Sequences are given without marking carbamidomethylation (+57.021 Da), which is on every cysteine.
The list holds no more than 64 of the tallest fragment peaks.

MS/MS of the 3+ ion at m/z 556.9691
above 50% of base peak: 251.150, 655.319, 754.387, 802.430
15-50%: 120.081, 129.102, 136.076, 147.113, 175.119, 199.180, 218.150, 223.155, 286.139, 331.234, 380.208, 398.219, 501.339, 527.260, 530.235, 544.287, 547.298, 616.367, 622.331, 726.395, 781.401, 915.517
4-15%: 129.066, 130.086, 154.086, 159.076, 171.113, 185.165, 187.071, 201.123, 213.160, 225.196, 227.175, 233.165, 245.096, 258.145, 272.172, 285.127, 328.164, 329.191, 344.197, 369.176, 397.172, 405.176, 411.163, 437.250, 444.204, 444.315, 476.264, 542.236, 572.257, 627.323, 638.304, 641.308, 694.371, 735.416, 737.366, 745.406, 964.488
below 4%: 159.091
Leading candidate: HIFEQVIGEN(deam)GLLAK
Reliability: 99%
Modified residues: deamidation on N10; Chemical formula: C76H121N19O23; Error: -1.7 ppm; Intensity explained: 71%; Backbone bonds with an ion: 13 of 14; Precursor neutral mass: 1667.885 Da; Order not fixed by the main ion series: H1-I2
Peak identities:
m/z 120.081: immonium F
m/z 129.102: y(1)-H2O
m/z 130.086: y(1)-NH3
m/z 147.113: y(1)
m/z 159.076: int GE-CO
m/z 171.113: int IG
m/z 185.165: int VI-CO
m/z 187.071: int GE
m/z 199.180: int LL-CO
m/z 201.123: y(2)-NH3
m/z 213.160: int VI
m/z 218.150: y(2)
m/z 223.155: a(2)
m/z 227.175: int LL
m/z 251.150: b(2)
m/z 286.139: int N(deam)GL
m/z 328.164: b(5)^2+
m/z 331.234: y(3)
m/z 380.208: b(3)-H2O
m/z 398.219: b(3)
m/z 405.176: int FEQ
m/z 444.315: y(4)
m/z 501.339: y(5)
m/z 527.260: b(4)
m/z 616.367: y(6)
m/z 627.323: a(5)
m/z 655.319: b(5)
m/z 726.395: a(6)
m/z 737.366: b(6)-NH3
m/z 745.406: y(7)
m/z 754.387: b(6)
m/z 802.430: y(8)
m/z 915.517: y(9)

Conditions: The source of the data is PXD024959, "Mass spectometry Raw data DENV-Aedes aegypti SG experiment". Species in the dataset: Aedes aegypti and Dengue virus. Proteins were cut into peptides with trypsin.